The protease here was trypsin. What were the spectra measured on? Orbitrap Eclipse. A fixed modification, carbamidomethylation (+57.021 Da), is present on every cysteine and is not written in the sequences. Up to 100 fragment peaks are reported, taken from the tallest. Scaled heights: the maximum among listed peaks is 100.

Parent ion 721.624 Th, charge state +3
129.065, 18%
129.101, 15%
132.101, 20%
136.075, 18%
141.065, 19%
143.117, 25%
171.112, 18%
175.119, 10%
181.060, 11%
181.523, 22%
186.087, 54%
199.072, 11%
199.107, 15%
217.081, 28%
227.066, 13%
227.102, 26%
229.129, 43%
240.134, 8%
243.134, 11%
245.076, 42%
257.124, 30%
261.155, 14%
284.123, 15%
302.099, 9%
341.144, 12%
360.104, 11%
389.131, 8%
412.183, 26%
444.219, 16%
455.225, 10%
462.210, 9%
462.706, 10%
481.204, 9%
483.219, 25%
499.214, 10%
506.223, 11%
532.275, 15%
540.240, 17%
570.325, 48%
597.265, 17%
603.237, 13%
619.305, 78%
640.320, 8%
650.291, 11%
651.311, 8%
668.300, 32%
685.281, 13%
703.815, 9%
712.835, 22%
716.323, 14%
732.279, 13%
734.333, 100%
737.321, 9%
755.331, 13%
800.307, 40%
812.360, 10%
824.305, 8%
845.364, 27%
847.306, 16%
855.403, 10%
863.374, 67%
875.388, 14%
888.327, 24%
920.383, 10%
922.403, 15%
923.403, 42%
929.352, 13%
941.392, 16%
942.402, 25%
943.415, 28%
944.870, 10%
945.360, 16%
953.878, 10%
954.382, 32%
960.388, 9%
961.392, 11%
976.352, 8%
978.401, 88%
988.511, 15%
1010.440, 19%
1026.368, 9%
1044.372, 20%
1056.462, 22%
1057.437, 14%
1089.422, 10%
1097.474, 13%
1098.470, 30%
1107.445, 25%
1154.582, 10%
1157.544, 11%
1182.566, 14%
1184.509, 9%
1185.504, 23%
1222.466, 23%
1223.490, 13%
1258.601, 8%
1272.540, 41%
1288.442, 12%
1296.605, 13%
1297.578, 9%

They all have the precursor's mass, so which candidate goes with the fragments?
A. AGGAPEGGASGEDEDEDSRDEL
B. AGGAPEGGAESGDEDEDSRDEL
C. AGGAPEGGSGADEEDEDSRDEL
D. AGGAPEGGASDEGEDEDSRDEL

Option A, AGGAPEGGASGEDEDEDSRDEL. Match counts for b and y ions: 19 for A, 17 for B, 15 for C and 16 for D.

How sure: firm, 99%
Fragment ions:
m/z 129.07: b2
m/z 132.10: y1
m/z 186.09: b3
m/z 199.11: int(PE-CO)
m/z 217.08: int(ED-CO)
m/z 227.07: int(ED-H2O)
m/z 227.10: int(PE)
m/z 229.13: a4
m/z 243.13: y2-H2O
m/z 245.08: int(ED)
m/z 257.12: b4
m/z 284.12: int(PEG)
m/z 302.10: int(GED)
m/z 341.14: int(PEGG)
m/z 360.10: int(DED)
m/z 389.13: int(SGED)
m/z 412.18: int(PEGGA)
m/z 455.23: a6
m/z 483.22: b6
m/z 499.21: int(PEGGAS)
m/z 532.28: y4
m/z 540.24: b7
m/z 597.27: b8
m/z 603.24: y10-NH3(2+)
m/z 619.31: y5
m/z 650.29: b9-H2O
m/z 668.30: b9
m/z 716.32: y6-H2O
m/z 734.33: y6
m/z 737.32: b10-H2O
m/z 755.33: b10
m/z 812.36: b11
m/z 845.36: y7-H2O
m/z 863.37: y7
m/z 941.39: b12
m/z 944.87: y18-H2O(2+)
m/z 945.36: y18-NH3(2+)
m/z 953.88: y18(2+)
m/z 960.39: y8-H2O
m/z 961.39: y8-NH3
m/z 978.40: y8
m/z 1089.42: y9-H2O
m/z 1107.45: y9
m/z 1222.47: y10